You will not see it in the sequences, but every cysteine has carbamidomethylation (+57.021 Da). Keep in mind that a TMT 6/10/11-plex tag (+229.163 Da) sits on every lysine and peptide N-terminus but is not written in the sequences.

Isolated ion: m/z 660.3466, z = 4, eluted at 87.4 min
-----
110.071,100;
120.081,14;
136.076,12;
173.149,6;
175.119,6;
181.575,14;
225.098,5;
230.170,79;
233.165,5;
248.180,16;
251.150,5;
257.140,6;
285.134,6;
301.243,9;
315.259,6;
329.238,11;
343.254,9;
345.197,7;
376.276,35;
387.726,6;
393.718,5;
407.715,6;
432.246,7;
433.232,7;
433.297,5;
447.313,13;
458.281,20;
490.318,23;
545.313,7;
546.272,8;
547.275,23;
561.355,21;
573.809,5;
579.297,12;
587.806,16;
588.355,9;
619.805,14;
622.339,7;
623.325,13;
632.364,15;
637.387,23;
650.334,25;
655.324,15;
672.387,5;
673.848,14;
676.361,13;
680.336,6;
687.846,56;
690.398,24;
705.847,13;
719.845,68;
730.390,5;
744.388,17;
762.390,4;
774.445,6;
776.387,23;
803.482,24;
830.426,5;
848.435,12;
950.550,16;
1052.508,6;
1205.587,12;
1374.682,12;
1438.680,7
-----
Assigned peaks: y1 +K = 376.276 | y2 +A = 447.313 | y3 +N = 561.355 | y4 +E = 690.398 | y5 +L = 803.482 | y6 +F = 950.550 | b9^2+ = 619.805 | b10^2+ +A = 655.324 | b11 +E = 1438.680 | b11^2+ = 719.845 | b12^2+ +I = 776.387 | b15^3+ +HFL = 650.334 | y4-H2O = 672.387 | b4-H2O^2+ = 345.197 | b11-CH4SO = 1374.682 | int(IH) = 251.150 | int(HF-CO) = 257.140 | int(HF) = 285.134 | imm(H) = 110.071 | imm(F) = 120.081 | imm(Y) = 136.076 | tag ion = 230.170
Best match: TYRGM[+15.9949]TPGEAEIHFLENAK
Probability: 0.99
Modifications: oxidation on M5; Chemical formula: C111[13C]8H186N28[15N]2O35S; Theoretical neutral mass: 2637.3627 Da; Error: -2.0 ppm; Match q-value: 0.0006; From protein: Band 4.1-like protein 1 (Epb41l1, Q9Z2H5); Protein positions: 260-278; Species: Mus musculus; Precursor neutral mass: 2637.357 Da
Further peaks fit a co-eluting peptide: DFSAPTLEDHFNK (3+), giving y2 = 490.318 | b3 = 579.297 | y3 = 637.387 | y4 = 774.445 | b6 = 848.435 | b9 = 1205.587

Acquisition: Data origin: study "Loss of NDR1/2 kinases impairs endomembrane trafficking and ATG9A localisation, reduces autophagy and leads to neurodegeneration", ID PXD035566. Sample origin: Mus musculus. Hippocampus lysis, trypsin digestion, TMT 10-plex labelling, pooling, C18 cleanup, sequential TiO2/Fe-NTA phosphoenrichment (flow-through for total proteome), high-pH reversed-phase fractionation; DDA on Orbitrap Eclipse with HCD MS2 or SPS MS3. Sample details: strain: C57BL/6J background; material: hippocampus; time: postnatal day 20; extract: total proteome (phospho-enrichment flow-through), high-pH reversed-phase fraction; tmt mix: 5 control and 5 Ndr1/2 double knockout hippocampi; fraction: high-pH fraction 4. Proteolytic enzyme: trypsin. Acquired on Orbitrap Eclipse with HCD.